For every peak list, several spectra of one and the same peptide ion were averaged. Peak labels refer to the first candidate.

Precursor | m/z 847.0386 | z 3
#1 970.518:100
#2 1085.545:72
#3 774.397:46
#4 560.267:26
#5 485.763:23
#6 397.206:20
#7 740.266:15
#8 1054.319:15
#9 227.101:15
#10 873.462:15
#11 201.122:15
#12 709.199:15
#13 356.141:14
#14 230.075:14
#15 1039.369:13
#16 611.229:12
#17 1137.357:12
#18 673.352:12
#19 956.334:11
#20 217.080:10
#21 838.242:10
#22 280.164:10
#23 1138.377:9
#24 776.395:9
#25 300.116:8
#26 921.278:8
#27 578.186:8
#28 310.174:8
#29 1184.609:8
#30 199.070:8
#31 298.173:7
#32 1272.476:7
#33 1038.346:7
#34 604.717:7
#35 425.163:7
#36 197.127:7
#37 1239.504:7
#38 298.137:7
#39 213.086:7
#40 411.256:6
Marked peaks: 197.127 internal-PV, 199.070 internal-TD-H2O, 201.122 b2, 213.086 internal-DP, 217.080 internal-TD, 227.101 internal-PE, 280.164 b3-H2O, 298.173 b3, 310.174 y2, 356.141 internal-PEE, 397.206 y3, 411.256 internal-PVTL, 485.763 y8²⁺, 560.267 y4, 673.352 y5, 709.199 internal-PEES(ph)GE, 774.397 y6, 873.462 y7, 970.518 y8, 1085.545 y9, 1184.609 y10
Best candidate: SLPEES(ph)GEETDTVDPVTLYSYK
Estimated confidence: 75%
Runners-up: SLPEESGEET(ph)DTVDPVTLYSYK, probability 20%; SLPEESGEETDT(ph)VDPVTLYSYK, probability 5%
From protein: Inter-alpha-trypsin inhibitor heavy chain H2 (Itih2, Q61703)
Organism: Mus musculus

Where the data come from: Source species: Mus musculus. Fragmentation was done with HCD.